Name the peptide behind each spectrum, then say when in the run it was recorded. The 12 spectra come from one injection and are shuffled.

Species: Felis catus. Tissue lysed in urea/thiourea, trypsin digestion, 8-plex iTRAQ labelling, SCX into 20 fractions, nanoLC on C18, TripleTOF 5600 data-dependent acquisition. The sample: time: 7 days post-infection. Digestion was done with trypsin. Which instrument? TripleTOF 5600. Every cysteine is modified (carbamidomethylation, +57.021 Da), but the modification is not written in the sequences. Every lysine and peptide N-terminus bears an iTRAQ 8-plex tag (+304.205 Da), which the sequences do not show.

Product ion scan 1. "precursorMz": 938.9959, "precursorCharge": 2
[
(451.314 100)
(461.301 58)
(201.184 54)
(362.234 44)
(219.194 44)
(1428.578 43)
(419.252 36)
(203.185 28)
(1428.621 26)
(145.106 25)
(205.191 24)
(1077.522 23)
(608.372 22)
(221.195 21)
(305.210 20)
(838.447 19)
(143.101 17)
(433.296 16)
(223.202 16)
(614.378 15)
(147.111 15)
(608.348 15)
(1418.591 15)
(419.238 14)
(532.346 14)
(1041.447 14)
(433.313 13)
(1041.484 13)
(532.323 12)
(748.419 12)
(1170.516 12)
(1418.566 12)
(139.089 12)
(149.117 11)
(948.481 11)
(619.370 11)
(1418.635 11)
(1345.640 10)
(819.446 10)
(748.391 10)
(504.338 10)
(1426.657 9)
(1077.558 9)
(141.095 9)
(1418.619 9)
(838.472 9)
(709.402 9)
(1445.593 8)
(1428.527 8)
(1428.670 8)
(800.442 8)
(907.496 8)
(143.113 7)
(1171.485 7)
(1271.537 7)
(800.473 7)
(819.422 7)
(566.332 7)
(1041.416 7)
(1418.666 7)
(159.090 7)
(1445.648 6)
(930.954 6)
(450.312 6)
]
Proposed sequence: NISEAEEWYK
Match confidence: very strong
Ions assigned:
m/z 159.09: imm(W)
m/z 305.21: cleaved tag
m/z 419.25: b1
m/z 451.31: y1
m/z 504.34: a2
m/z 532.35: b2
m/z 614.38: y2
m/z 619.37: b3
m/z 748.42: b4
m/z 800.47: y3
m/z 819.45: b5
m/z 948.48: b6
m/z 1077.52: b7
m/z 1345.64: y8
m/z 1426.66: b9
Recorded at 31.9 min

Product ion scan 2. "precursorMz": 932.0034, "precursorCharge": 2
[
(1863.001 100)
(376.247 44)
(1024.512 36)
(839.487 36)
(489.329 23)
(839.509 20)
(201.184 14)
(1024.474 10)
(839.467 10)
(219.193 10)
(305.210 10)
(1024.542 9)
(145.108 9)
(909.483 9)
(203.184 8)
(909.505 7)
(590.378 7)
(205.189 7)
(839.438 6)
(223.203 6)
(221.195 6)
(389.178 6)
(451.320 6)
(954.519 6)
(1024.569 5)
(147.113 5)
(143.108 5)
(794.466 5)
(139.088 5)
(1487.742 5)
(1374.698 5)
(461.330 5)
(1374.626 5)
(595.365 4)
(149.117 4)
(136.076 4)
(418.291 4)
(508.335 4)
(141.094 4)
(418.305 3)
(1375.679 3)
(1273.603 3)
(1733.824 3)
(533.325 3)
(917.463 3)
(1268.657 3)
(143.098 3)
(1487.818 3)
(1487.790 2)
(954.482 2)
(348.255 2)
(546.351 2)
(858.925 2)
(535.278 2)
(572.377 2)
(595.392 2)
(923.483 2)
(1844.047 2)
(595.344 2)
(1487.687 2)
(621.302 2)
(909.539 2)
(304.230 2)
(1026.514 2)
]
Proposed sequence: AITGFDDPFSGK
Match confidence: very strong
Ions assigned:
m/z 305.21: cleaved tag
m/z 348.26: a1
m/z 376.25: b1
m/z 389.18: int PFSG
m/z 451.32: y1
m/z 461.33: a2
m/z 489.33: b2
m/z 508.34: y2
m/z 535.28: y7^2
m/z 572.38: b3-H2O
m/z 590.38: b3
m/z 595.37: y3
m/z 794.47: b5
m/z 839.49: y5
m/z 909.51: b6
m/z 923.48: p-NH3^2
m/z 954.52: y6
m/z 1024.51: b7
m/z 1268.66: b9
m/z 1374.70: y10
m/z 1487.79: y11
m/z 1863.00: p
Recorded at 37.5 min

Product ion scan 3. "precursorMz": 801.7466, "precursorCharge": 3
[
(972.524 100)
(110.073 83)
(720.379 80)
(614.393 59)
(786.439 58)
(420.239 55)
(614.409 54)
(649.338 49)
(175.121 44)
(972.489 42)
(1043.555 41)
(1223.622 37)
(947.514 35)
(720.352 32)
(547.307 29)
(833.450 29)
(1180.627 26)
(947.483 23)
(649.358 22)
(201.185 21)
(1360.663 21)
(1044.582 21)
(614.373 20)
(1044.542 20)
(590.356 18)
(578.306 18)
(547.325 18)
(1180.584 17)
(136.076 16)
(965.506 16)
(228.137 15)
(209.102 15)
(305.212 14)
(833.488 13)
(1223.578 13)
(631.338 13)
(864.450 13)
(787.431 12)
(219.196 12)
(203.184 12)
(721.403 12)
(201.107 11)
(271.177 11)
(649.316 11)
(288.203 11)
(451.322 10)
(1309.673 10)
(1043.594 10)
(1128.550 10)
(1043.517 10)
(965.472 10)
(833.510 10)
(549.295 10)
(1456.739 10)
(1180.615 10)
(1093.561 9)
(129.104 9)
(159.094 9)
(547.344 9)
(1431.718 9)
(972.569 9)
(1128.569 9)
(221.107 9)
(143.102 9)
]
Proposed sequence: DGTAAINFEHAWGDGVAVLR
Match confidence: very strong
Ions assigned:
m/z 110.07: imm(H)
m/z 159.09: imm(W)
m/z 175.12: y1
m/z 209.10: int HA
m/z 271.18: y2-NH3
m/z 288.20: y2
m/z 305.21: cleaved tag
m/z 420.24: b1
m/z 578.31: b3
m/z 614.39: y6
m/z 631.34: b4-H2O
m/z 649.34: b4
m/z 720.35: y13-NH3^2
m/z 720.38: b5
m/z 786.44: y8
m/z 947.51: b7
m/z 972.52: y9
m/z 1043.56: y10
m/z 1180.63: y11
m/z 1223.62: b9
m/z 1309.67: y12
m/z 1360.66: b10
m/z 1431.72: b11
m/z 1456.74: y13
Recorded at 44.6 min

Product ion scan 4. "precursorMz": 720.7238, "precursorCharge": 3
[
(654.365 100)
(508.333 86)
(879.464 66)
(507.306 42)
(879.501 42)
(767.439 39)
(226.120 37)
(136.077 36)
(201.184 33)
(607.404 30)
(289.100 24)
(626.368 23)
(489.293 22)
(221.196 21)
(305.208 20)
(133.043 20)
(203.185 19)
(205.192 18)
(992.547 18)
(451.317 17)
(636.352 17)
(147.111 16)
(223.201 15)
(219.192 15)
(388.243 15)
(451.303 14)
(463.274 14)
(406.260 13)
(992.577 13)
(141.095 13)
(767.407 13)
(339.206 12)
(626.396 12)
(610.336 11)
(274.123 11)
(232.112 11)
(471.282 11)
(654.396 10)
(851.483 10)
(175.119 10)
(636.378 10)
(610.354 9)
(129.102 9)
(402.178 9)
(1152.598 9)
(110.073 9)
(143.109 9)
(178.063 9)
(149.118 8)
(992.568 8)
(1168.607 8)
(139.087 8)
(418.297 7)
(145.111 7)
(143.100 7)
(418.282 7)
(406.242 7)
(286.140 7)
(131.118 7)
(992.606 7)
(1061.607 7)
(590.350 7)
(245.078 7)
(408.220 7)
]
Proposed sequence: TTFPQLCQLCVGK
Match confidence: very strong
Ions assigned:
m/z 133.04: imm(C(cam))
m/z 402.18: int QLC
m/z 406.26: b1
m/z 451.32: y1
m/z 489.29: b2-H2O
m/z 507.31: b2
m/z 508.33: y2
m/z 607.40: y3
m/z 654.37: b3
m/z 767.44: y4
m/z 992.57: b6
m/z 1152.60: b7
m/z 1168.61: y7
Recorded at 37.5 min

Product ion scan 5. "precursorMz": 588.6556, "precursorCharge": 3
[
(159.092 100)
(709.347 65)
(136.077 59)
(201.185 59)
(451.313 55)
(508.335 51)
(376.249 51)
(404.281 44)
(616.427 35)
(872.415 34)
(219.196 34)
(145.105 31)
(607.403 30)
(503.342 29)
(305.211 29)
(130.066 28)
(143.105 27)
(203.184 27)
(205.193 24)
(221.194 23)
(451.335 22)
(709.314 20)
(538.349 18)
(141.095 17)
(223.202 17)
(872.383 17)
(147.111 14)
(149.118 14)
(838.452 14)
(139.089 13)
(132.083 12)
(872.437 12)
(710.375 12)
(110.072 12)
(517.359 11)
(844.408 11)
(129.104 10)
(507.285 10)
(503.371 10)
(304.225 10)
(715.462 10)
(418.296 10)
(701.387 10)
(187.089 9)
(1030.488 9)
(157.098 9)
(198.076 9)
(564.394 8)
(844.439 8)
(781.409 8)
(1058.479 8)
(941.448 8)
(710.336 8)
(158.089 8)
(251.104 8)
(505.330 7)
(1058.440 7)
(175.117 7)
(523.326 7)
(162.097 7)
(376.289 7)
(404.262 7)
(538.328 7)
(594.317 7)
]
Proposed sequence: AMSDYWVVGK
Match confidence: very strong
Ions assigned:
m/z 136.08: imm(Y)
m/z 159.09: imm(W)
m/z 305.21: cleaved tag
m/z 376.25: b1
m/z 451.31: y1
m/z 507.29: b2
m/z 508.34: y2
m/z 594.32: b3
m/z 607.40: y3
m/z 709.35: b4
m/z 844.41: a5
m/z 872.42: b5
m/z 1030.49: a6
m/z 1058.48: b6
Recorded at 35.6 min

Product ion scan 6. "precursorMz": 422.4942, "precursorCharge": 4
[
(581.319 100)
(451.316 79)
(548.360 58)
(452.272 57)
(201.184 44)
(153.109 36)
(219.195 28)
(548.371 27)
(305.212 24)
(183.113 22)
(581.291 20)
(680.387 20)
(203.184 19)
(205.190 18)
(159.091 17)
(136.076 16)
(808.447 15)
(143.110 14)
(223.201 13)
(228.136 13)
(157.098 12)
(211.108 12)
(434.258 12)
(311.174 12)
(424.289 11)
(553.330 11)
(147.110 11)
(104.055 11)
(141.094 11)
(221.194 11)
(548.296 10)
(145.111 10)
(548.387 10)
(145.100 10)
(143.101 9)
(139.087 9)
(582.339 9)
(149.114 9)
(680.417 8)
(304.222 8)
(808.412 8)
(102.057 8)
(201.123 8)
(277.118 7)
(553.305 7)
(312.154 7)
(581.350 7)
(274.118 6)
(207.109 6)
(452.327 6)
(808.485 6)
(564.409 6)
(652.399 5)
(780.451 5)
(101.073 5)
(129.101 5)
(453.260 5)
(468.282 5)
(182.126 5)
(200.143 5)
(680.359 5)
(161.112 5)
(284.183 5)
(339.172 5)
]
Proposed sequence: FEVQVTMPK
Match confidence: very strong
Ions assigned:
m/z 305.21: cleaved tag
m/z 424.29: a1
m/z 451.32: y1
m/z 452.27: b1
m/z 548.37: y2
m/z 553.33: a2
m/z 581.32: b2
m/z 652.40: a3
m/z 680.39: b3
m/z 780.45: y4
m/z 808.45: b4
Recorded at 34.0 min

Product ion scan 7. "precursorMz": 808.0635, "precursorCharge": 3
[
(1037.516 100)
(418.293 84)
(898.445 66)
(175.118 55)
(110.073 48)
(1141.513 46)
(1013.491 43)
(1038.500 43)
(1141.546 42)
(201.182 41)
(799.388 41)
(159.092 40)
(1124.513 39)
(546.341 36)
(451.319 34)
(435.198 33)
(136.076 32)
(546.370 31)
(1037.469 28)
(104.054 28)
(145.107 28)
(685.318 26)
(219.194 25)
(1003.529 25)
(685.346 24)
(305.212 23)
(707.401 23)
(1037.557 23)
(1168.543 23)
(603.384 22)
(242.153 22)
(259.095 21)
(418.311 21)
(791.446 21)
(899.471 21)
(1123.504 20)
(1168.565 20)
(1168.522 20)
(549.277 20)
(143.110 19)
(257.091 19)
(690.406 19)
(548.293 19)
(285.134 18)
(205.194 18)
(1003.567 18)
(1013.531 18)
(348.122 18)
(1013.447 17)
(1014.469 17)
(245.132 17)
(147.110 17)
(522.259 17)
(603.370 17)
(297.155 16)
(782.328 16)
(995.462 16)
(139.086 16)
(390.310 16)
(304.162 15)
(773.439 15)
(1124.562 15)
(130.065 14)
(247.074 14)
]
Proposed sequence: LQGSTMDMLQDVNHLMER
Match confidence: very strong
Ions assigned:
m/z 104.05: imm(M)
m/z 110.07: imm(H)
m/z 175.12: y1
m/z 245.13: int ML
m/z 247.07: int MD
m/z 304.16: y2
m/z 305.21: cleaved tag
m/z 348.12: int TMD
m/z 418.29: b1
m/z 435.20: y3
m/z 548.29: y4
m/z 603.37: b3
m/z 685.35: y5
m/z 690.41: b4
m/z 773.44: b5-H2O
m/z 791.45: b5
m/z 799.39: y6
m/z 898.45: y7
m/z 995.46: y8-H2O
m/z 1013.49: y8
m/z 1037.52: b7
m/z 1124.51: y9-NH3
m/z 1124.56: b17^2
m/z 1141.55: y9
m/z 1168.57: b8
Recorded at 50.1 min

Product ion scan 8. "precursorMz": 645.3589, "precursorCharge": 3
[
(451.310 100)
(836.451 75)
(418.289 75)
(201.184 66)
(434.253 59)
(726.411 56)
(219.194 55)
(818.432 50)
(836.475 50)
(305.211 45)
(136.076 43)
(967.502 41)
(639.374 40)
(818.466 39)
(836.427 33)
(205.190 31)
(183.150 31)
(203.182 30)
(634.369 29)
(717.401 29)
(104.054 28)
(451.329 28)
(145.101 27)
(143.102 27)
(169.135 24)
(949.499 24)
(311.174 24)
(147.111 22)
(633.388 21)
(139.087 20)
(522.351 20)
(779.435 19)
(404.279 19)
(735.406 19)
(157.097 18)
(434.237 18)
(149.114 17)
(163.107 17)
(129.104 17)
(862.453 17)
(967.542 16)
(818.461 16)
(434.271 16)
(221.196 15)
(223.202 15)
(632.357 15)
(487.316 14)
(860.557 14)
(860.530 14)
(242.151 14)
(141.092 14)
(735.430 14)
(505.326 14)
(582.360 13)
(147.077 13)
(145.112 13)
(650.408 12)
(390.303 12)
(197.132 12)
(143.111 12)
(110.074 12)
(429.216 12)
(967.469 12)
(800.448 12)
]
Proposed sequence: ISETTMLQSGMK
Match confidence: strong
Ions assigned:
m/z 104.05: imm(M)
m/z 305.21: cleaved tag
m/z 390.30: a1
m/z 418.29: b1
m/z 451.31: y1
m/z 487.32: b2-H2O
m/z 505.33: b2
m/z 582.36: y2
m/z 634.37: b3
m/z 639.37: y3
m/z 717.40: b4-H2O
m/z 726.41: y4
m/z 735.43: b4
m/z 818.46: b5-H2O
m/z 836.45: y5-H2O
m/z 836.48: b5
m/z 949.50: b6-H2O
m/z 967.50: b6
m/z 967.54: y6
Recorded at 31.0 min

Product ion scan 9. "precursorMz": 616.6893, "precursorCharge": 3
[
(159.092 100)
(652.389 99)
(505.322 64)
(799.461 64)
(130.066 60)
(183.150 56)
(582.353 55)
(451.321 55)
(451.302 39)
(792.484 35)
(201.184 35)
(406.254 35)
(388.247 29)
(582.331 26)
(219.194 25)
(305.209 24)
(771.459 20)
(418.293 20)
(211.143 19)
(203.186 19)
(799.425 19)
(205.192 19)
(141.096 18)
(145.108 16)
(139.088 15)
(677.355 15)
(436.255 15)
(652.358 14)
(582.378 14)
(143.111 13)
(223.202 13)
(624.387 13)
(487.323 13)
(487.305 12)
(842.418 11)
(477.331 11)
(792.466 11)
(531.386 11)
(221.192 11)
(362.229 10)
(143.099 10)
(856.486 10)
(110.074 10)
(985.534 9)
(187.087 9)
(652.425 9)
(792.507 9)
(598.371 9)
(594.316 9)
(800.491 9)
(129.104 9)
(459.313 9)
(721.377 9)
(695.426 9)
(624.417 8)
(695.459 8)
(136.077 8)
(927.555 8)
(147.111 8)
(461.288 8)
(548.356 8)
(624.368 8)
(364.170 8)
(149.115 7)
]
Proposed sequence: TVFFWAPIMK
Match confidence: very strong
Ions assigned:
m/z 159.09: imm(W)
m/z 305.21: cleaved tag
m/z 406.25: b1
m/z 451.32: y1
m/z 477.33: a2
m/z 487.32: b2-H2O
m/z 505.32: b2
m/z 582.35: y2
m/z 624.39: a3
m/z 652.39: b3
m/z 695.43: y3
m/z 771.46: a4
m/z 792.48: y4
m/z 799.46: b4
m/z 985.53: b5
Recorded at 50.7 min

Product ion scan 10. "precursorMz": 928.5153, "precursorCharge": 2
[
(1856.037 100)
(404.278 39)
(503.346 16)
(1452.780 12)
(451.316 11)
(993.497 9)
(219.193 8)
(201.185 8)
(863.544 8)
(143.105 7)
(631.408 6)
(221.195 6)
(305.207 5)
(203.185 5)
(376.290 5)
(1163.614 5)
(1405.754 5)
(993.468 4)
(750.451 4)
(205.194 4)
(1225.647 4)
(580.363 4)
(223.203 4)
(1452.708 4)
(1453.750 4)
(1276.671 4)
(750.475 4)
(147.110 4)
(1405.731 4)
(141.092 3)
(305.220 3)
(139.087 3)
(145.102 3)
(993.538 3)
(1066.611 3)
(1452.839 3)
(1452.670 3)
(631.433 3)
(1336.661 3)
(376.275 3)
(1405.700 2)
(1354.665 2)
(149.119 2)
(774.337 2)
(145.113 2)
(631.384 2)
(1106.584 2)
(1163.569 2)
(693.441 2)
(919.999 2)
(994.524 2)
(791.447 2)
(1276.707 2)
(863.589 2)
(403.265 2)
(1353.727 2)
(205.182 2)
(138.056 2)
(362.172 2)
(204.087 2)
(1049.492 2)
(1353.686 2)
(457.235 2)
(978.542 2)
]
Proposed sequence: VVQCSDLGLEK
Match confidence: very strong
Ions assigned:
m/z 376.29: a1
m/z 404.28: b1
m/z 451.32: y1
m/z 503.35: b2
m/z 580.36: y2
m/z 631.41: b3
m/z 693.44: y3
m/z 750.48: y4
m/z 791.45: b4
m/z 863.54: y5
m/z 920.00: p-NH3^2
m/z 993.50: b6
m/z 1106.58: b7
m/z 1163.61: b8
m/z 1225.65: y8
m/z 1276.67: b9
m/z 1336.66: y9-NH3
m/z 1353.69: y9
m/z 1405.73: b10
m/z 1452.78: y10
m/z 1856.04: p
Recorded at 28.5 min

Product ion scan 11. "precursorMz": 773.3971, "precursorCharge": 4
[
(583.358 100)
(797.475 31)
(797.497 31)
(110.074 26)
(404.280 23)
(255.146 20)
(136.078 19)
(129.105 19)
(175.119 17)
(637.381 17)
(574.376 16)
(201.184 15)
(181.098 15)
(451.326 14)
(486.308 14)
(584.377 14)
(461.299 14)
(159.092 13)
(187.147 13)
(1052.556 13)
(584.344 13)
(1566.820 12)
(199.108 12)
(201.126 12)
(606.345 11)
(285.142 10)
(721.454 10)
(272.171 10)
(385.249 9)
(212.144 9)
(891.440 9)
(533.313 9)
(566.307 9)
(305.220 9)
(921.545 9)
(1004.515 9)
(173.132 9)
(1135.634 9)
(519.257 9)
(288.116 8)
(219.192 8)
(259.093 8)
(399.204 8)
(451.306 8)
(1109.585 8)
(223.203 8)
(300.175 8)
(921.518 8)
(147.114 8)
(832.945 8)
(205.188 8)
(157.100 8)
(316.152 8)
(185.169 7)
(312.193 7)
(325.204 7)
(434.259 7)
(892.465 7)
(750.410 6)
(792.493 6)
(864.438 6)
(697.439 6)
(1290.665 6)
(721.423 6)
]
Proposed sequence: VGLFAEMTHFQVEDDGGGVTLPTLPR
Match confidence: very strong
Ions assigned:
m/z 110.07: imm(H)
m/z 175.12: y1
m/z 181.10: int PT-H2O
m/z 199.11: int PT
m/z 255.15: y2-NH3
m/z 272.17: y2
m/z 312.19: int TLP
m/z 385.25: y3
m/z 404.28: b1
m/z 461.30: b2
m/z 486.31: y4
m/z 574.38: b3
m/z 583.36: y5
m/z 721.45: b4
m/z 792.49: b5
m/z 797.50: y7
m/z 832.95: b12^2
m/z 921.55: b6
m/z 1052.56: b7
m/z 1135.63: b8-H2O
m/z 1290.67: b9
Recorded at 51.8 min

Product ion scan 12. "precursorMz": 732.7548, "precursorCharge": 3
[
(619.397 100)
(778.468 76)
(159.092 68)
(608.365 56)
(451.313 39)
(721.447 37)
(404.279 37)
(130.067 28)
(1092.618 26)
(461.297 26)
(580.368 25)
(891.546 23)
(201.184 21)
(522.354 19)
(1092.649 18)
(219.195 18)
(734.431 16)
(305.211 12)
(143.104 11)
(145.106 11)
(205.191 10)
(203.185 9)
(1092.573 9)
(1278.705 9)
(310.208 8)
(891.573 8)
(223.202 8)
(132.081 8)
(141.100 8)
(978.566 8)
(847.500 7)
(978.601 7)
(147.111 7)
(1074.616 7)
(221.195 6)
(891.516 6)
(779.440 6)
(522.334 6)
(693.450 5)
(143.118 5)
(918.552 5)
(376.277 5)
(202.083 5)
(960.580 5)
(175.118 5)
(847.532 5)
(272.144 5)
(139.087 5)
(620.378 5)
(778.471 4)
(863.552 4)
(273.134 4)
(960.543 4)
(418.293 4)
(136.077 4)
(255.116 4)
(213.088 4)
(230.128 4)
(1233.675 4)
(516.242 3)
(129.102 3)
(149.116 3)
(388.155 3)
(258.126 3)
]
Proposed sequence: VGFIGISNWALDPAK
Match confidence: very strong
Ions assigned:
m/z 159.09: imm(W)
m/z 202.08: int SN
m/z 305.21: cleaved tag
m/z 310.21: y3^2
m/z 376.28: a1
m/z 404.28: b1
m/z 451.31: y1
m/z 461.30: b2
m/z 522.35: y2
m/z 580.37: a3
m/z 608.37: b3
m/z 619.40: y3
m/z 721.45: b4
m/z 734.43: y4
m/z 778.47: b5
m/z 847.53: y5
m/z 891.57: b6
m/z 918.55: y6
m/z 960.58: b7-H2O
m/z 978.60: b7
m/z 1074.62: b8-H2O
m/z 1092.65: b8
m/z 1278.71: b9
Recorded at 49.0 min